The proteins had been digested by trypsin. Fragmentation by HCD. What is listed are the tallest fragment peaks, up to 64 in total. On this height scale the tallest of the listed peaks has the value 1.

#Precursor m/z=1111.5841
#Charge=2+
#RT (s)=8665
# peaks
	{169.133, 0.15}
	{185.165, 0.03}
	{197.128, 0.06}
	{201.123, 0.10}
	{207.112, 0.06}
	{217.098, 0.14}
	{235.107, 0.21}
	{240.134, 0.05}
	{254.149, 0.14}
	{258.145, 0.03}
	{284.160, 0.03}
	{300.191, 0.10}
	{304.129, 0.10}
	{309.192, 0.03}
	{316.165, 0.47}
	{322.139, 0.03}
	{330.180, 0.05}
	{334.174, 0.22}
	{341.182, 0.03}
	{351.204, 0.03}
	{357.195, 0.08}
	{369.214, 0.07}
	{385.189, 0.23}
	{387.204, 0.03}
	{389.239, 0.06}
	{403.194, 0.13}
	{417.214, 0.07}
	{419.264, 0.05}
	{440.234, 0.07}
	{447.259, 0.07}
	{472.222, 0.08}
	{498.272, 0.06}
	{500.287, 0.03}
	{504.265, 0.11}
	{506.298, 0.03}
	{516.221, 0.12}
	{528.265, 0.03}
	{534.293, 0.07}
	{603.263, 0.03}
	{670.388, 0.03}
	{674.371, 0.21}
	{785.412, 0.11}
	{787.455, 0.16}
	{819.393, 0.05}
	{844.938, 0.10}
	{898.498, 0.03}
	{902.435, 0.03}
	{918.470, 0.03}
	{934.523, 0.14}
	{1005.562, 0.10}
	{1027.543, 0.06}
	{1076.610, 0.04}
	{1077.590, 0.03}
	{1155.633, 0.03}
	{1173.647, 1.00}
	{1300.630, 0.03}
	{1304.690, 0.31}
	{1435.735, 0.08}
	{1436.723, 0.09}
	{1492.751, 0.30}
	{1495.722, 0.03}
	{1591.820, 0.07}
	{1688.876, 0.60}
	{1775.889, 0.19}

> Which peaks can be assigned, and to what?
1173.647 (y11), 1688.876 (y16), 316.165 (b3-H2O), 1304.690 (y12), 1492.751 (y14), 385.189 (internal-PVGM), 334.174 (b3), 674.371 (y6), 235.107 (b2), 1775.889 (y17), 787.455 (y7), 169.133 (internal-PV-CO), 934.523 (y8), 217.098 (b2-H2O), 254.149 (internal-PVG), 504.265 (y4), 201.123 (internal-LS), 300.191 (internal-SVL), 1005.562 (y9), 844.938 (y16^2), 1591.820 (y15), 534.293 (b5), 447.259 (b4), 389.239 (y3), 197.128 (internal-PV), 207.112 (a2), 240.134 (internal-PAA), 419.264 (a4), 506.298 (a5), 500.287 (internal-PAAFL), 387.204 (internal-PAAF), 918.470 (b9), 258.145 (y2-H2O), 341.182 (internal-SPVG), 1155.633 (y11-H2O), 284.160 (internal-SPV)

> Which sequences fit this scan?
FSVLSPVGMMPAAFLGLDLEK
Match probability: 99%
Competing matches: none

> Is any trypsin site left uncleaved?
No, none.

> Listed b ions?
b2, b3, b4, b5 and b9.

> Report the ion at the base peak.
m/z 1173.647 is y11: the last 11 residues (PAAFLGLDLEK), charge 1+.

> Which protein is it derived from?
Glucose-6-phosphate isomerase (B9G79_14760, A0A1Z3NBC0, Bdellovibrio bacteriovorus), residues 178 to 198 (other genes whose proteins hold it: 1).